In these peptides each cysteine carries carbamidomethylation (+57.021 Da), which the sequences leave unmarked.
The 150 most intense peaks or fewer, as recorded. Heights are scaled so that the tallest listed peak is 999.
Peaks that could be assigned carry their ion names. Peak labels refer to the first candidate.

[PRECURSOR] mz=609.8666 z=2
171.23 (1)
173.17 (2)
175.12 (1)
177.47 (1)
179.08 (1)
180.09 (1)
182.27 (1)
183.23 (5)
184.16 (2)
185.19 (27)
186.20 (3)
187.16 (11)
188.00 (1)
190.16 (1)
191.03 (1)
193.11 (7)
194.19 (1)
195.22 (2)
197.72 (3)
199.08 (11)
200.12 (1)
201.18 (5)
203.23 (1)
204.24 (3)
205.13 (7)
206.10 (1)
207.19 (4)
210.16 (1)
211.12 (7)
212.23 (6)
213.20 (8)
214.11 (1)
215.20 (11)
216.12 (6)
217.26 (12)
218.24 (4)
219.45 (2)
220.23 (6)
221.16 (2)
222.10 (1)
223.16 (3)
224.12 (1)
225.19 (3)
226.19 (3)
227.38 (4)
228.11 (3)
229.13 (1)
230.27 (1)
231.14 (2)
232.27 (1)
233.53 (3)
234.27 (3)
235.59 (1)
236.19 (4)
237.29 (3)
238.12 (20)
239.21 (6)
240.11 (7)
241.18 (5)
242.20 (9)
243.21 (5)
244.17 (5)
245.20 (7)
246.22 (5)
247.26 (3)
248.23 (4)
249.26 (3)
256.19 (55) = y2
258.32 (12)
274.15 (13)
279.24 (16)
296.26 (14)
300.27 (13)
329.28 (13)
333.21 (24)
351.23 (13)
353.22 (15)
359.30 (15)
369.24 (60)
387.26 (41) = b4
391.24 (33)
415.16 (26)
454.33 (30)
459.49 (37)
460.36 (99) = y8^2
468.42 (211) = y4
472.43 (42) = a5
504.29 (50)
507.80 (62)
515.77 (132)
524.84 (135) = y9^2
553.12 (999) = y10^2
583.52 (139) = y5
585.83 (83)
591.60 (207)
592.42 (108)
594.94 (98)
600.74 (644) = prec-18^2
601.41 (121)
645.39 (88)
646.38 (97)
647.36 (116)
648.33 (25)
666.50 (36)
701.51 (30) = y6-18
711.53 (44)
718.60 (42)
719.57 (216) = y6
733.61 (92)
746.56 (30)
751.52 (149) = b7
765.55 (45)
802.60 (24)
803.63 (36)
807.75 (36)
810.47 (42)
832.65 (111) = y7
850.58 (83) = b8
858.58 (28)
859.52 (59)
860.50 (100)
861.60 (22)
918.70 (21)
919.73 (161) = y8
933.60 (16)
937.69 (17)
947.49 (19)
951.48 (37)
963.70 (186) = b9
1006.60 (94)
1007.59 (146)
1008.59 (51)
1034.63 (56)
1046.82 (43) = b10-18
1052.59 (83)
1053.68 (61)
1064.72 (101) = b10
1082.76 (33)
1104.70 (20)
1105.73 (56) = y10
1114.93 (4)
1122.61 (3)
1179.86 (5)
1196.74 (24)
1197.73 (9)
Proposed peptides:
1. IGESIK[Label:13C(6)15N(2)]DVLTK[Label:13C(6)15N(2)], confident, 99%
PTMs: a heavy SILAC label on K6 and a heavy SILAC label on K11
Elemental formula: C41[13C]12H95N9[15N]4O18
Monoisotopic mass: 1217.7202 Da
Precursor error: -1.3 ppm
Matched intensity: 53%
Bond coverage: 10 of 10
Taxon: Staphylococcus aureus

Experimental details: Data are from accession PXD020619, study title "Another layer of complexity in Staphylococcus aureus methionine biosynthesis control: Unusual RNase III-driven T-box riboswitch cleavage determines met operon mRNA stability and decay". Biological source: Staphylococcus aureus subsp. aureus str. Newman. The sample: strain: Newman; material: cells; medium: chemically defined medium without methionine; treatment: methionine addition after methionine deprivation; dose: 10 mM methionine. Proteins were cut into peptides with trypsin. MS2 resolution: low (0.5 m/z tolerance).